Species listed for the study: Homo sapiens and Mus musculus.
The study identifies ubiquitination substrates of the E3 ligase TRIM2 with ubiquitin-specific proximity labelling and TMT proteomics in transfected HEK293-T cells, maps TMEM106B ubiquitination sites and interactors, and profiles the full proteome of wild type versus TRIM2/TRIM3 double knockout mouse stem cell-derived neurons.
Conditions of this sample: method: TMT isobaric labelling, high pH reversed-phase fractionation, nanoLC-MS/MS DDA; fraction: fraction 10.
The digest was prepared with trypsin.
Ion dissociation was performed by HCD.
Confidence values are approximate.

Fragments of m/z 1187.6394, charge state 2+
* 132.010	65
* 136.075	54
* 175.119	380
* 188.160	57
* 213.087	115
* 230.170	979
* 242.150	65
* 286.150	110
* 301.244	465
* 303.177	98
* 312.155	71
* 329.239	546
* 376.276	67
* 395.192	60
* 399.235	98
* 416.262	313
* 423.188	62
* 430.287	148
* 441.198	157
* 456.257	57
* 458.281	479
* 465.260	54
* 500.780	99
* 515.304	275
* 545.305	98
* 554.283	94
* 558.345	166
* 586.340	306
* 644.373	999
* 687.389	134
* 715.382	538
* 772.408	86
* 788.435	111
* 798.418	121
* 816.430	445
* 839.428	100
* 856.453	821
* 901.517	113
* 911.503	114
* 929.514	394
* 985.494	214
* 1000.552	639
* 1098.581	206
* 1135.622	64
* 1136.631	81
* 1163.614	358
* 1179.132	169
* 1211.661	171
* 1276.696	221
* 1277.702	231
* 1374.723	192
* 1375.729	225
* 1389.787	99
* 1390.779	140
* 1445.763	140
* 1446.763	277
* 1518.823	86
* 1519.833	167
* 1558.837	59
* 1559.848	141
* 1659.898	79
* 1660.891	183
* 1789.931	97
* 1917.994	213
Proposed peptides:
1. [TMT6plex]-VEGAETLAYLIEPDVELQR: very strong, 99%
Modifications: a TMT 6/10/11-plex tag on the N-terminus
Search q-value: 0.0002
Order taken from the database: P13-D14
Annotated peaks:
m/z 136.075: immonium Y
m/z 175.119: y1
m/z 213.087: int PD
m/z 230.170: intact tag
m/z 242.150: int LQ
m/z 286.150: y2-NH3
m/z 301.244: a1
m/z 303.177: y2
m/z 312.155: int PDV
m/z 329.239: b1
m/z 399.235: y3-NH3
m/z 416.262: y3
m/z 430.287: a2
m/z 441.198: int EPDV
m/z 458.281: b2
m/z 515.304: b3
m/z 545.305: y4
m/z 554.283: int PDVEL
m/z 558.345: a4
m/z 586.340: b4
m/z 644.373: y5
m/z 687.389: a5
m/z 715.382: b5
m/z 788.435: a6
m/z 798.418: b6-H2O
m/z 816.430: b6
m/z 839.428: y7-NH3
m/z 856.453: y7
m/z 901.517: a7
m/z 911.503: b7-H2O
m/z 929.514: b7
m/z 985.494: y8
m/z 1000.552: b8
m/z 1098.581: y9
m/z 1135.622: a9
m/z 1136.631: a9 isotope
m/z 1163.614: b9
m/z 1179.132: precursor-NH3++
m/z 1211.661: y10
m/z 1276.696: b10
m/z 1277.702: b10 isotope
m/z 1374.723: y11
m/z 1375.729: y11 isotope
m/z 1389.787: b11
m/z 1390.779: b11 isotope
m/z 1445.763: y12
m/z 1518.823: b12
m/z 1558.837: y13
m/z 1659.898: y14